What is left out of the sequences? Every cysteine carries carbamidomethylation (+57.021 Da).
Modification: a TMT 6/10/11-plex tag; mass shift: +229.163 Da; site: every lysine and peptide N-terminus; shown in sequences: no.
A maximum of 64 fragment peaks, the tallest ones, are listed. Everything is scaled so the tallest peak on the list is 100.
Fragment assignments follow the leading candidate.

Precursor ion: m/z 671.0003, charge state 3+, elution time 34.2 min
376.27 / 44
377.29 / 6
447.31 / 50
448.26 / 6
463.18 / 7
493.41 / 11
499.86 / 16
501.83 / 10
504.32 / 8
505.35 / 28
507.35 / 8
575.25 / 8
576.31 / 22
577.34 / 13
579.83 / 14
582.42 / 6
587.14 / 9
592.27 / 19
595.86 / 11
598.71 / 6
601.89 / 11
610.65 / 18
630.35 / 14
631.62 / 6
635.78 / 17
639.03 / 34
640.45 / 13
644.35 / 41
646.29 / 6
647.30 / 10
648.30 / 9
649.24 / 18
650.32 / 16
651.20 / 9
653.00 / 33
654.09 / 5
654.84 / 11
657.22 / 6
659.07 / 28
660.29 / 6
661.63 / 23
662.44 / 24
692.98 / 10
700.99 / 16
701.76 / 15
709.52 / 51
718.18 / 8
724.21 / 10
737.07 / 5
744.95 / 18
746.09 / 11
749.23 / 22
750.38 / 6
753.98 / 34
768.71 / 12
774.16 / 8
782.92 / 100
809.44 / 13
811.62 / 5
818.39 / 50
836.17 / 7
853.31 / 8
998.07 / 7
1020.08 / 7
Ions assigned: 376.27 y_1 | 447.31 y_2 | 853.31 y_5 | 507.35 y_6²⁺ | 640.45 b_4 | 499.86 b_8²⁺ | 579.83 b_9²⁺ | 644.35 b_10²⁺ | 782.92 b_12²⁺ | 818.39 b_13²⁺ | 592.27 y_3-H2O | 377.29 y_1 13C | 448.26 y_2 13C
Top hit: HMAAASAECQ[+0.9840]NYAK
Probability: 90%
Other possibilities: HMAAASAECQN[+0.9840]YAK (confidence 10%)
These differ only in where the modification sits.
Mods: deamidation on Q10 | Calculated monoisotopic mass: 2009.9705 Da | Precursor error: +4.3 ppm | Intensity explained: 35% | Cleavages seen: 6 of 13 | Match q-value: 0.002 | Protein match: Ribosome-binding protein 1 (RRBP1, Q9P2E9) | Organism: Homo sapiens | Observed mass: 2009.979 Da

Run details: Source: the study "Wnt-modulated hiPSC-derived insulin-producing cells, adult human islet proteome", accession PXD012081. The sample was sourced from Homo sapiens. Conditions of this sample: run type: fraction series; material: hiPSC-derived pancreatic endocrine cells and adult pancreatic islets (mixed in TMT pool); extract: basic pH reversed-phase peptide fraction. Peptides were generated by digestion with trypsin. How were the spectra acquired? On Orbitrap Fusion, using CID. Low-resolution MS/MS; allow 0.5 m/z on fragment masses.